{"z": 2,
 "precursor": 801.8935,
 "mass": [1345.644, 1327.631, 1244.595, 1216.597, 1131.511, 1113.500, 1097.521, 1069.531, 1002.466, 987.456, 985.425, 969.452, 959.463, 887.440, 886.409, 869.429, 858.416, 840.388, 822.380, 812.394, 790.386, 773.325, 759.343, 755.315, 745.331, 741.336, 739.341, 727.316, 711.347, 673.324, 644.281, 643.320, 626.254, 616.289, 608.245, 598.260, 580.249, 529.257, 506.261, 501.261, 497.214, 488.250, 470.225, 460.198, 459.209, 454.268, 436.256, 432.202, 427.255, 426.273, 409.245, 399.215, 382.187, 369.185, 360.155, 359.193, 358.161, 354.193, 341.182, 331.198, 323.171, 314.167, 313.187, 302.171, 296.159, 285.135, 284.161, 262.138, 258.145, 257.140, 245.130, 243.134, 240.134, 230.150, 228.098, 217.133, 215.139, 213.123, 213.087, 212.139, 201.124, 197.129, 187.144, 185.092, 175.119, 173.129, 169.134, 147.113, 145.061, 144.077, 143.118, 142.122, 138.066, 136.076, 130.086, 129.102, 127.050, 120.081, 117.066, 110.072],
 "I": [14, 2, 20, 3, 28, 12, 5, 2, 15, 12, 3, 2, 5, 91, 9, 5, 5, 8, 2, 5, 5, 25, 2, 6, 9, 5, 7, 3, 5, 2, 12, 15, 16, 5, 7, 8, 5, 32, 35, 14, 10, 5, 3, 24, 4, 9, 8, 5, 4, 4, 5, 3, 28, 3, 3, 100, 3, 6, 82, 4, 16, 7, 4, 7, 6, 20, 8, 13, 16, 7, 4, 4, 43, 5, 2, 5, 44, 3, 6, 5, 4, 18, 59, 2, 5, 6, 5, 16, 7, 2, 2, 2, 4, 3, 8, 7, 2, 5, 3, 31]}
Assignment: GSITIEDPFHFPDK
Est. probability: 0.99
Molecular formula: C74H107N17O23; Precursor neutral mass: 1601.772 Da
Peak labels: 147.113 -> y1, 262.138 -> y2, 506.261 -> y4, 643.320 -> y5, 790.386 -> y6, 887.440 -> y7, 1002.466 -> y8, 1131.511 -> y9, 1345.644 -> y11, 673.324 -> y11^2, 145.061 -> b2, 258.145 -> b3, 359.193 -> b4, 1097.521 -> b10, 1244.595 -> b11, 129.102 -> y1-H2O, 130.086 -> y1-NH3, 488.250 -> y4-H2O, 869.429 -> y7-H2O, 1113.500 -> y9-H2O, 1327.631 -> y11-H2O, 127.050 -> b2-H2O, 240.134 -> b3-H2O, 341.182 -> b4-H2O, 454.268 -> b5-H2O, 117.066 -> a2, 230.150 -> a3, 331.198 -> a4, 1069.531 -> a10, 1216.597 -> a11, 173.129 -> internal SI-CO, 185.092 -> internal DP-CO, 187.144 -> internal IT-CO, 197.129 -> internal IT-H2O, 201.124 -> internal SI, 213.087 -> internal DP, 215.139 -> internal IT, 217.133 -> internal PF-CO, 243.134 -> internal IE, 245.130 -> internal PF, 257.140 -> internal FH-CO, 284.161 -> internal SIT-H2O, 285.135 -> internal FH, 302.171 -> internal SIT, 358.161 -> internal IED, 360.155 -> internal DPF, 382.187 -> internal PFH, 432.202 -> internal FHF, 459.209 -> internal TIED, 497.214 -> internal DPFH, 529.257 -> internal PFHF, 741.336 -> internal PFHFPD, 110.072 -> imm. H, 120.081 -> imm. F

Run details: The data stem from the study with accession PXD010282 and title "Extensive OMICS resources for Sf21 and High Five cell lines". Species in the dataset: Spodoptera frugiperda and Trichoplusia ni. Conditions of this sample: strain: Sf21; material: cells; extract: tryptic peptides, high pH reversed-phase prefractionated; method: MaxQuant Andromeda peak list, HCD FTMS. The peptides result from digestion with trypsin. The peak lists were processed by MaxQuant, which moves fragments of known charge to their 1+ m/z.